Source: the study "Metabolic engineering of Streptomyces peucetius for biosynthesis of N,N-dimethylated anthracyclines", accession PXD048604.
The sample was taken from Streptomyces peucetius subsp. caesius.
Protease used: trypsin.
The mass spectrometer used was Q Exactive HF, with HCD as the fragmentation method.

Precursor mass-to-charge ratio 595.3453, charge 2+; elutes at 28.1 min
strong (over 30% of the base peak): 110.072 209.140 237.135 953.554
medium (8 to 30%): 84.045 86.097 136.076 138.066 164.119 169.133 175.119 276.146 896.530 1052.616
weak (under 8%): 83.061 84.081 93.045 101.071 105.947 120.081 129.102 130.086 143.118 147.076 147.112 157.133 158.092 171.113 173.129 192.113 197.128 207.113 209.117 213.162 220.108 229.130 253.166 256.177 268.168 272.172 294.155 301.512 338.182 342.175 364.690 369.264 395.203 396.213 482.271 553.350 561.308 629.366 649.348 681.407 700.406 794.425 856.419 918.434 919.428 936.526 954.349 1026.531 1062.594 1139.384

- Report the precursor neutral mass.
  Take the m/z, subtract 1.00728, multiply what remains by 2, and you get 1188.676 Da.

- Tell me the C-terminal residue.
  R, that is, arginine.

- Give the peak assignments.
  175.12 is y1; 629.37 is y6; 700.41 is y7; 896.53 is y9; 953.55 is y10; 1052.62 is y11; 237.14 is b2; 294.16 is b3; 561.31 is b6; 158.09 is y1-NH3; 229.13 is y2-NH3; 936.53 is y10-NH3; 276.15 is b3-H2O; 209.14 is a2; 143.12 is int(VA-CO); 169.13 is int(PV-CO); 171.11 is int(VA); 197.13 is int(PV); 342.18 is int(AAQA); 84.05 is imm Q-NH3; 86.10 is imm L/I; 101.07 is imm Q; 110.07 is imm H

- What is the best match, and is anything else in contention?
  HVGPVAAQALAR
Match probability: 99%
Not ruled out: -

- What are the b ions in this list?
  b2, b3 and b6.